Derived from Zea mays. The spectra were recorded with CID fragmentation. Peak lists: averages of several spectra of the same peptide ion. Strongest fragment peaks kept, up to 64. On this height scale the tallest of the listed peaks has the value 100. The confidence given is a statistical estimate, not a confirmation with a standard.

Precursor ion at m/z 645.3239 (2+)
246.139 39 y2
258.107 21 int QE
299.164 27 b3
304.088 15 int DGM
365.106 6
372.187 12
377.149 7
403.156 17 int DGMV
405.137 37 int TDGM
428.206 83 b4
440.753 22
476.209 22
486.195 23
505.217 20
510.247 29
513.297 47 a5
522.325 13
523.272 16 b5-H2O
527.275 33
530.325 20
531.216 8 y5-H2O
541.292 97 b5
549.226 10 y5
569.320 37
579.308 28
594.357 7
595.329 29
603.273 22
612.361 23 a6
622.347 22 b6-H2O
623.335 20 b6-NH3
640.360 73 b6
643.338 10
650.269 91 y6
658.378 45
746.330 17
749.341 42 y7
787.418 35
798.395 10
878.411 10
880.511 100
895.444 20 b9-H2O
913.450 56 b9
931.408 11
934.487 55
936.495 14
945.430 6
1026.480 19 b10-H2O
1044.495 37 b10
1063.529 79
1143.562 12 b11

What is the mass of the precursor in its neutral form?
1288.633 Da, calculated as (m/z − 1.00728) × 2.

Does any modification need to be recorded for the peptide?
None to report.

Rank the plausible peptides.
GLQELVTDGMVQ 99%

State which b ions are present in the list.
b3, b4, b5, b6, b9, b10 and b11.

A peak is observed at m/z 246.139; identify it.
Ion: y2. m/z: 246.139. Corresponds to the last 2 residues (VQ), charge 1+.

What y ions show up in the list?
y2, y5, y6 and y7.